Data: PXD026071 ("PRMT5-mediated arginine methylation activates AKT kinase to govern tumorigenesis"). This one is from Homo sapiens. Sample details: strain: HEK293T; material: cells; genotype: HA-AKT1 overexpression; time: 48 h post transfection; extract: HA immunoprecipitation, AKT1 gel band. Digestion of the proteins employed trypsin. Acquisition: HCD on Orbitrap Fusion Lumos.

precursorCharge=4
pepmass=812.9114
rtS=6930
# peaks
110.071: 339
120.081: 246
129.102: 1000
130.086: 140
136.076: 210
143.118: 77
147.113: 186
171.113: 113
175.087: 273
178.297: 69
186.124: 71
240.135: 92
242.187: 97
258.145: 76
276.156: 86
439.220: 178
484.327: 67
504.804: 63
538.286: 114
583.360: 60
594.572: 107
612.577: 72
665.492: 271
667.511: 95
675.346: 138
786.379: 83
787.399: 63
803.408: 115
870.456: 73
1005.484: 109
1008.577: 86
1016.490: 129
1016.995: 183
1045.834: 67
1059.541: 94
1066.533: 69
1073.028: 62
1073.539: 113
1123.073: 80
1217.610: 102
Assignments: y1 147.113; y2 276.156; y3 439.220; y4 538.286; y5 675.346; y6 803.408; y7 1005.484; y27³⁺ 1045.834; b2 171.113; b19²⁺ 1016.490; b20²⁺ 1073.028; y1-H2O 129.102; y1-NH3 130.086; y2-H2O 258.145; y6-NH3 786.379; a2 143.118; immonium H 110.071; immonium F 120.081; immonium Y 136.076; b19²⁺ iso1 1016.995; b20²⁺ iso1 1073.539
Rank 1: LGGGSEDAKEIMQHRFFAGIVW[Oxidation]QHVYEK
P(correct): 0.40
Precursor neutral mass: 3247.616 Da